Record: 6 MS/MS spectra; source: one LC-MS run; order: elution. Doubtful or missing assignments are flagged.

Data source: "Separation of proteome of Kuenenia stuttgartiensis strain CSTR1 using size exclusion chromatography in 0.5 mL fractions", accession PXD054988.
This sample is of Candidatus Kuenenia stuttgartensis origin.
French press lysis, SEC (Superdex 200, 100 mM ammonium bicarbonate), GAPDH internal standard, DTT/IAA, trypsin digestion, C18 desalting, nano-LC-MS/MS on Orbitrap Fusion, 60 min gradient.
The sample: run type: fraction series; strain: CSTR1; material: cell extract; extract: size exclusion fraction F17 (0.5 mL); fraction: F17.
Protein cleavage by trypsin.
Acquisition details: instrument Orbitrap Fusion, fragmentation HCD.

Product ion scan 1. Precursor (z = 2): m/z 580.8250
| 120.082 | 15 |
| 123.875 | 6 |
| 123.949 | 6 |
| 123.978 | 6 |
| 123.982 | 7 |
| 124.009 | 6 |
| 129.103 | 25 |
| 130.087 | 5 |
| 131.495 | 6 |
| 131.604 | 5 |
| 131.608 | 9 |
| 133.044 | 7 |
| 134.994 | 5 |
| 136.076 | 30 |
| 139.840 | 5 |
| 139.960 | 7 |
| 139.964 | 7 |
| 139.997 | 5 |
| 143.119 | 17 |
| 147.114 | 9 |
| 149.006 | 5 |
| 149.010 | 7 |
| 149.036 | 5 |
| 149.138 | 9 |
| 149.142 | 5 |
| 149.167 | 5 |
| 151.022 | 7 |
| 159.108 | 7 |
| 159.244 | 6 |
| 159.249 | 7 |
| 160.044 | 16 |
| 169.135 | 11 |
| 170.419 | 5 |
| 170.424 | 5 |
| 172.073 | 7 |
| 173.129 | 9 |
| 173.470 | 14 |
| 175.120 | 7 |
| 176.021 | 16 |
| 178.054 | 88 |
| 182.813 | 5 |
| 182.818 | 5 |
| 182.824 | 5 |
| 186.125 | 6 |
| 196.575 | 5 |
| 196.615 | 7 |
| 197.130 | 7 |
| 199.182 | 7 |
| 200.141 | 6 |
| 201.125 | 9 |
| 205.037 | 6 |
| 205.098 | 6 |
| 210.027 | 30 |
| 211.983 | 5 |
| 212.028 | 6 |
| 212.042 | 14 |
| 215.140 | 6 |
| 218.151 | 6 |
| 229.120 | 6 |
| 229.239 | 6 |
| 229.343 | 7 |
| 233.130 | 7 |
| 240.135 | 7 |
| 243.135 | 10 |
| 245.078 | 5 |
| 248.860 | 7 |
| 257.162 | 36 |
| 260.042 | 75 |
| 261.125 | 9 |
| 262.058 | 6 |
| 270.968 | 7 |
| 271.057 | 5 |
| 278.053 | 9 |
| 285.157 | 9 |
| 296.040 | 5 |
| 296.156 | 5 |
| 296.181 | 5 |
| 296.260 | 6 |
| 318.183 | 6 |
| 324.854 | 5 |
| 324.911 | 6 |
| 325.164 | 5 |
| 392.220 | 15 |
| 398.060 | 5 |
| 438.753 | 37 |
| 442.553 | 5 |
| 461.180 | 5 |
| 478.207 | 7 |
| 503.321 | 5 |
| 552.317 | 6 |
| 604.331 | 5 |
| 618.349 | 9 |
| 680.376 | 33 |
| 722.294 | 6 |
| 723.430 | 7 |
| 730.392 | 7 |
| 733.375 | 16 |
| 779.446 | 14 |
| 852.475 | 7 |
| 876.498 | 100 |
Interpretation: GGGLPVGAYGGKK
Probability: 99%
Fragment ions: y1-H2O 129.10; y1-NH3 130.09; Imm-Y 136.08; y1 147.11; b3 172.07; a4 257.16; b4 285.16; y9++ 438.75; y5 552.32; y7 680.38; y8 779.45; y9 876.50

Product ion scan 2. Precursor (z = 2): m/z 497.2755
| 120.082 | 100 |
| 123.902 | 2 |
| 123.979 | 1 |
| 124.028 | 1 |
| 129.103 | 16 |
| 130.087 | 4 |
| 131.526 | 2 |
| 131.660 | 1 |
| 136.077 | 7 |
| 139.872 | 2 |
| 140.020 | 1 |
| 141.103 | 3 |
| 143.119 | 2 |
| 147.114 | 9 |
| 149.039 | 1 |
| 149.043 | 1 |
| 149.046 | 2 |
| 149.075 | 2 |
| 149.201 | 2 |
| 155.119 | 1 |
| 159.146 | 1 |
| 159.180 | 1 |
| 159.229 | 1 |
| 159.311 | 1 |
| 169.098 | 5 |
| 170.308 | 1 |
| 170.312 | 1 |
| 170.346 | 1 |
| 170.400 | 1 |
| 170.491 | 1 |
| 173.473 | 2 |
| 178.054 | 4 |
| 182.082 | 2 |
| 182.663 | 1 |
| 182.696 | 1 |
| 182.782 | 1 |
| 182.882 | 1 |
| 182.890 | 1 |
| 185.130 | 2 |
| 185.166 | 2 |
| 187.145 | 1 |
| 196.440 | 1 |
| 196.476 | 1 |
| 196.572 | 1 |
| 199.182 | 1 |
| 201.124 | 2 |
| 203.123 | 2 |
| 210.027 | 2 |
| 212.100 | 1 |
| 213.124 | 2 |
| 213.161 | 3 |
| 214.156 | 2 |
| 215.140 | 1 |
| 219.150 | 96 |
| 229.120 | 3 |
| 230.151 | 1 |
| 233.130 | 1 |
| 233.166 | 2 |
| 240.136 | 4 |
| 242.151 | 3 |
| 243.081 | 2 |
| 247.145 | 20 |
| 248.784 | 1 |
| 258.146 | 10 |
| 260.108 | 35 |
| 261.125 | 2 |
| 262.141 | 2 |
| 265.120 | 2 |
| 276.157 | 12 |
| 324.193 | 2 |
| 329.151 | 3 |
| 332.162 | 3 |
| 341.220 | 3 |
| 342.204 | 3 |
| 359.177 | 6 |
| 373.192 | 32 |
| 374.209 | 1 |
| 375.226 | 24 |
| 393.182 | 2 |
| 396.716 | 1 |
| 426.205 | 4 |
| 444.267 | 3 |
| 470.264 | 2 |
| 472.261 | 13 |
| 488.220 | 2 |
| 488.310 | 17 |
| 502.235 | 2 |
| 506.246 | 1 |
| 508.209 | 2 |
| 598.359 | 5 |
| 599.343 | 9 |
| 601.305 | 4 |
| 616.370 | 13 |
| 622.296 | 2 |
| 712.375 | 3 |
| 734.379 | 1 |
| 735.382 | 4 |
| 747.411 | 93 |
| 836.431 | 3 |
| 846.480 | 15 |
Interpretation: FVMQIVEK
Probability: 99%
Fragment ions: Imm-F 120.08; y1-H2O 129.10; y1-NH3 130.09; y1 147.11; int(IV-CO) 185.17; int(VE-CO) 201.12; int(IV) 213.16; int(QI-CO) 214.16; a2 219.15; int(VE) 229.12; int(QI) 242.15; b2 247.15; y2-H2O 258.15; int(MQ) 260.11; y2 276.16; int(IVE-H2O) 324.19; int(QIV) 341.22; int(IVE) 342.20; int(VMQ) 359.18; int(MQI) 373.19; y6++ 374.21; y3 375.23; int(QIVE) 470.26; int(VMQI) 472.26; y4 488.31; b4 506.25; y5-H2O 598.36; y5-NH3 599.34; y5 616.37; y6 747.41; y7 846.48

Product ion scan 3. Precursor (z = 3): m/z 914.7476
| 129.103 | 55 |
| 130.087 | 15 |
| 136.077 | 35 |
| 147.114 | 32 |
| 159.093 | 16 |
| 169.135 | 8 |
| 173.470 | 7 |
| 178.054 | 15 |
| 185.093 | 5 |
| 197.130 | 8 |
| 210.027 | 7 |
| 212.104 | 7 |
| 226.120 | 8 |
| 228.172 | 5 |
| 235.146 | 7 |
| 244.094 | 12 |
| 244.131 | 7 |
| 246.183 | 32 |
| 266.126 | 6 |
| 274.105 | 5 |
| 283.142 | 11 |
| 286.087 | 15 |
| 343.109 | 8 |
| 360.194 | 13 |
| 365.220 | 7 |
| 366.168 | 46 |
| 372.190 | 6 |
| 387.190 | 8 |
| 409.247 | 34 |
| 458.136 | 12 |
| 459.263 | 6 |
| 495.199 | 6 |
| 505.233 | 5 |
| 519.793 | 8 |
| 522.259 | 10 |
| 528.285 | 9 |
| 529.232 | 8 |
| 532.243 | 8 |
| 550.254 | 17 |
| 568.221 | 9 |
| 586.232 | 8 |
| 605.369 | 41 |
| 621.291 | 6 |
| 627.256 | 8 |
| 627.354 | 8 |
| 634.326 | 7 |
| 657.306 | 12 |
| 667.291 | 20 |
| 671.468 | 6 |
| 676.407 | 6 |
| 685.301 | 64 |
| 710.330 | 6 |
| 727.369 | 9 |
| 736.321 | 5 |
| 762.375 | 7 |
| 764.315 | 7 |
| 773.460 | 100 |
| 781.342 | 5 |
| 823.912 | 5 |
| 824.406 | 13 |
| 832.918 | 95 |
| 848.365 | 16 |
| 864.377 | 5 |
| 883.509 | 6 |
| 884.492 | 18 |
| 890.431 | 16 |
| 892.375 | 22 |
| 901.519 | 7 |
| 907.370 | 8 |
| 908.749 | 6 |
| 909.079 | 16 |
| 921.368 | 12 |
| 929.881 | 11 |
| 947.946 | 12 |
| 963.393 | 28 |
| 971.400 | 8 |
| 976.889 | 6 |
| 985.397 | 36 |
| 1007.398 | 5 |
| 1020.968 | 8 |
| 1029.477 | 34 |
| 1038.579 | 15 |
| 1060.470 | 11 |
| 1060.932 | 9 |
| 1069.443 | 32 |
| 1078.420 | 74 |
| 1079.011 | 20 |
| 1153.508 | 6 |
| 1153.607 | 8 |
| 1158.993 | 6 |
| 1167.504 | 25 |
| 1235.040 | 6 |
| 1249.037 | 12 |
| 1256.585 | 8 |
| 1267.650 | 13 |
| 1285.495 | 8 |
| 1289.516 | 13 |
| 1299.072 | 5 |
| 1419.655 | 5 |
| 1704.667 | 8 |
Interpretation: C[Pyro-carbamidomethyl]AAGDKVYDDPNWNDHQPAPVYVK
Probability: 70%
Fragment ions: y1-H2O 129.10; y1-NH3 130.09; Imm-Y 136.08; y1 147.11; Imm-W 159.09; int(PV-CO) 169.14; int(PV) 197.13; int(PN) 212.10; int(QP) 226.12; y2-H2O 228.17; int(AGD) 244.09; int(DK) 244.13; y2 246.18; int(HQ) 266.13; b3 286.09; b4 343.11; int(PVY) 360.19; int(PAPV) 365.22; int(AGDK) 372.19; y3 409.25; b5 458.14; int(PVYV) 459.26; int(NDHQ) 495.20; y9++ 519.79; int(PAPVY) 528.29; b6-H2O 568.22; b6 586.23; y5 605.37; int(PNWND) 627.26; int(PAPVYV) 627.35; y11++ 634.33; a7 657.31; b7-H2O 667.29; y6 676.41; b7 685.30; y12++ 727.37; int(PNWNDH) 764.32; y7 773.46; y14-H2O++ 823.91; y14-NH3++ 824.41; y14++ 832.92; b8 848.37; y8-NH3 884.49; y15++ 890.43; y8 901.52; p-H2O+++ 908.75; p-NH3+++ 909.08; b16++ 921.37; y16++ 947.95; b9 963.39; b17-NH3++ 976.89; b17++ 985.40; y17-NH3++ 1020.97; y17++ 1029.48; y9 1038.58; b19-NH3++ 1060.93; b19++ 1069.44; b10 1078.42; y18++ 1079.01; y10 1153.61; b21-NH3++ 1158.99; b21++ 1167.50; b22++ 1249.04; y11 1267.65; b12 1289.52; b15 1704.67

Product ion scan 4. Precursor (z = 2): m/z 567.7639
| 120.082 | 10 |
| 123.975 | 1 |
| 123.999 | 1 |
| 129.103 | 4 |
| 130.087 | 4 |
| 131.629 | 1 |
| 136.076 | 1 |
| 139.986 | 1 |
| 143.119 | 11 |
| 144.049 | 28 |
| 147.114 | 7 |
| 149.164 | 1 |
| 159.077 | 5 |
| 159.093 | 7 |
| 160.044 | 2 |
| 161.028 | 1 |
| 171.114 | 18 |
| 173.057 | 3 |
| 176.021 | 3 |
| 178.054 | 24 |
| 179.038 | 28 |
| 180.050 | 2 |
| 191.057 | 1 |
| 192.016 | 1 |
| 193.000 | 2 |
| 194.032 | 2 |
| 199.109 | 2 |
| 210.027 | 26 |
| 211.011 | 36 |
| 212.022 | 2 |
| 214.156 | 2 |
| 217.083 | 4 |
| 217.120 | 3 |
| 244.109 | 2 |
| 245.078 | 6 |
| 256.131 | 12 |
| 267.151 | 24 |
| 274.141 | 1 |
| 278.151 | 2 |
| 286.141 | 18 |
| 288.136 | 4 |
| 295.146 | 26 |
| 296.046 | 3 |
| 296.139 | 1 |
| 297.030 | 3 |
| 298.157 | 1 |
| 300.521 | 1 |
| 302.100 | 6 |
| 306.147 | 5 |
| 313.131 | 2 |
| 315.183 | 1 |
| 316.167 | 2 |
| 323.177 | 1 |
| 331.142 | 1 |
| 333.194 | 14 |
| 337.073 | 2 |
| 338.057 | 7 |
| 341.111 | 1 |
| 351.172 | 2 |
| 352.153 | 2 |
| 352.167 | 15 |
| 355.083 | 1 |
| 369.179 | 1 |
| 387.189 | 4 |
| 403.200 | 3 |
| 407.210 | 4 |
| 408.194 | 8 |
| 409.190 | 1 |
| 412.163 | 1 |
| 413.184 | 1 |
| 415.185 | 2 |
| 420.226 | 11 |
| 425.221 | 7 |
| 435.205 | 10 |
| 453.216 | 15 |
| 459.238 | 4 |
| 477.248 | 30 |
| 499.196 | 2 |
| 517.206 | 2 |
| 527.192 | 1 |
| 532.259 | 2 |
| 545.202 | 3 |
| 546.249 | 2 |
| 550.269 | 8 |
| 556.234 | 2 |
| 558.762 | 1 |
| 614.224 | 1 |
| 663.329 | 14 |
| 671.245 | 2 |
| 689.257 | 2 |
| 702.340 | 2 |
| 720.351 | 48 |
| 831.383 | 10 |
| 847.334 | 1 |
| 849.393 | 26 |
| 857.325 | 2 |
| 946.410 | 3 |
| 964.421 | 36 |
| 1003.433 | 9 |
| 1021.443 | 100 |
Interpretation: LGDEGWGSWK
Probability: 99%
Fragment ions: y1-H2O 129.10; y1-NH3 130.09; a2 143.12; y1 147.11; Imm-W 159.09; b2 171.11; int(GD) 173.06; int(DE-CO) 217.08; int(GW) 244.11; int(DE) 245.08; b3 286.14; int(GDE) 302.10; int(WGS-H2O) 313.13; y2-H2O 315.18; y2-NH3 316.17; int(WGS) 331.14; y2 333.19; y6-NH3++ 352.17; a4 387.19; y3-NH3 403.20; b4 415.19; y3 420.23; y4-H2O 459.24; y4 477.25; p-H2O++ 558.76; y5 663.33; y6-H2O 702.34; y6 720.35; y7-H2O 831.38; y7 849.39; y8-H2O 946.41; y8 964.42; y9-H2O 1003.43; y9 1021.44

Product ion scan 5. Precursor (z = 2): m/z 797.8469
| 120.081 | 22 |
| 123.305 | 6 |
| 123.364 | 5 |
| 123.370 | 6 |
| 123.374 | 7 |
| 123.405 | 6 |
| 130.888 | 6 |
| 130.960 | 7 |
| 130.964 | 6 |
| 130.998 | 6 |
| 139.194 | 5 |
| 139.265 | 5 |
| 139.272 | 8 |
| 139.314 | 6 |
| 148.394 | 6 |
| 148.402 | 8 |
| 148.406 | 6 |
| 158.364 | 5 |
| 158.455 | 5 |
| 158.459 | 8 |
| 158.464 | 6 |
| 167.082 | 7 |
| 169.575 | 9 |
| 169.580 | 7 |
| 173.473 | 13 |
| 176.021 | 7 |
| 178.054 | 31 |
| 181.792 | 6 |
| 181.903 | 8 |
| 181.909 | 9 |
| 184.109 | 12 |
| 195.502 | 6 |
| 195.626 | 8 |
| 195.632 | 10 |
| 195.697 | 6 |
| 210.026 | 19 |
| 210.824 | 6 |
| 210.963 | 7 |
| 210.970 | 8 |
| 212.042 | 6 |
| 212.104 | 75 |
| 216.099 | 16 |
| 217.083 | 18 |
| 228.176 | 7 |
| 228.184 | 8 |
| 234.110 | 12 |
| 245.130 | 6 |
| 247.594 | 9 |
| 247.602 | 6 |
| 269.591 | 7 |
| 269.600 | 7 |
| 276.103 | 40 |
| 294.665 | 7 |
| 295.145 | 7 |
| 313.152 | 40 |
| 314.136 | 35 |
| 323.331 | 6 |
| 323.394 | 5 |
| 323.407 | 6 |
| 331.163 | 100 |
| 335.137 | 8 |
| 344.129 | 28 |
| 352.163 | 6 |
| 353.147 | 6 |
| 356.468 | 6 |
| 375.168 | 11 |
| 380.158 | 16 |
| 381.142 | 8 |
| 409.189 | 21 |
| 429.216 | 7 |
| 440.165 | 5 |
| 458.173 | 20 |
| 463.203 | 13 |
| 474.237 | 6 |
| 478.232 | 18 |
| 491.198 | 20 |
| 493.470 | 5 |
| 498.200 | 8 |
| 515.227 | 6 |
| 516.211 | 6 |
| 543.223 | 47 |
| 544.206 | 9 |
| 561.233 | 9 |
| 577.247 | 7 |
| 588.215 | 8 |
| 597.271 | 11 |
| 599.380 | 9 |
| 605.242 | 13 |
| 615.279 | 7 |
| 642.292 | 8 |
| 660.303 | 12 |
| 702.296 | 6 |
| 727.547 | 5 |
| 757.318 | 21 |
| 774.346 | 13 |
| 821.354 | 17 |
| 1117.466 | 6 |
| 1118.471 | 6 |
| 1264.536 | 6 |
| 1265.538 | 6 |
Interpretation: EGPNYVNPMDFPNT
Probability: 90%
Fragment ions: Imm-F 120.08; y2-H2O 216.10; y2-NH3 217.08; y2 234.11; y3-H2O 313.15; y3-NH3 314.14; y3 331.16; int(PMD) 344.13; int(PNY) 375.17; b4-H2O 380.16; b4-NH3 381.14; int(NPMD) 458.17; int(PNYV) 474.24; y4 478.23; int(PMDF) 491.20; b5-H2O 543.22; b5-NH3 544.21; b5 561.23; b6-H2O 642.29; b6 660.30; int(PMDFPN) 702.30; b7-NH3 757.32; b7 774.35; y7 821.35; b10 1117.47; b10 iso1 1118.47; b11 1264.54; b11 iso1 1265.54

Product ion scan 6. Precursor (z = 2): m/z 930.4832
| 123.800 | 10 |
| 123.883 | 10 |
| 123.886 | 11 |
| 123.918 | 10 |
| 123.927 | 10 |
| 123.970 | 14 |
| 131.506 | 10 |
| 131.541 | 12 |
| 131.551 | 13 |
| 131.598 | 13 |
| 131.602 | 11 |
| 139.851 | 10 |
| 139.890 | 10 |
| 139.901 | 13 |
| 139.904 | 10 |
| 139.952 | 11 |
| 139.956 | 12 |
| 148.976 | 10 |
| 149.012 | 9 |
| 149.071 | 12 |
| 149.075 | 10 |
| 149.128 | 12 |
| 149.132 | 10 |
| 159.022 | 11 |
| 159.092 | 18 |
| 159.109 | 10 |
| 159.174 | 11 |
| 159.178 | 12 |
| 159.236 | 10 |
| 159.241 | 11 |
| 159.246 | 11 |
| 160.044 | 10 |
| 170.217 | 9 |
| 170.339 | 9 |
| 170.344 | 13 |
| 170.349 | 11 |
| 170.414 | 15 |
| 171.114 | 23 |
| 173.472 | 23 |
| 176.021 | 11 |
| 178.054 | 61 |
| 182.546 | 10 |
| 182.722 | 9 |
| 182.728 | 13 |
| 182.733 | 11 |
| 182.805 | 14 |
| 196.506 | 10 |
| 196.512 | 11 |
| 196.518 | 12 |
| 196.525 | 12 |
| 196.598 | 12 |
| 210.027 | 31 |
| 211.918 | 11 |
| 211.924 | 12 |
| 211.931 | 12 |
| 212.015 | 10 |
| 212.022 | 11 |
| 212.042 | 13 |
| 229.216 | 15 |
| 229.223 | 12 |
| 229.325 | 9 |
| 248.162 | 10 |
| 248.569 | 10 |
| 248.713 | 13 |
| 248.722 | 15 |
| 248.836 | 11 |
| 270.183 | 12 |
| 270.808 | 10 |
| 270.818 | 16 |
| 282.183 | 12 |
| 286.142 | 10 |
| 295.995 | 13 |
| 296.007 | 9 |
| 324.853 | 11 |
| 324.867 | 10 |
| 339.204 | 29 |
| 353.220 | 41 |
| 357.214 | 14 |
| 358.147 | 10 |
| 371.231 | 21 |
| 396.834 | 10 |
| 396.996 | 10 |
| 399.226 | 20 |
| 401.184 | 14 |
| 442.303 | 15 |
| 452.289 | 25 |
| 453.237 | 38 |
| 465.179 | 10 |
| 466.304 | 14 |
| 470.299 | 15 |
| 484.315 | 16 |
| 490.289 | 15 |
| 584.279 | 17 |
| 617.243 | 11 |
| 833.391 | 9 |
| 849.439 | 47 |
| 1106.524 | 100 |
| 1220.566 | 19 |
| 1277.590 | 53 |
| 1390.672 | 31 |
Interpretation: VAVSILGNPC[Carbamidomethyl]PFDEITK
Probability: 99%
Fragment ions: b2 171.11; y2 248.16; b3 270.18; b4-H2O 339.20; b4 357.21; int(AVSI) 371.23; a5 442.30; b5-H2O 452.29; b5 470.30; y4 490.29; int(PC[Carbamidomethyl]PFD) 617.24; y7 849.44; y9 1106.52; y10 1220.57; y11 1277.59; y12 1390.67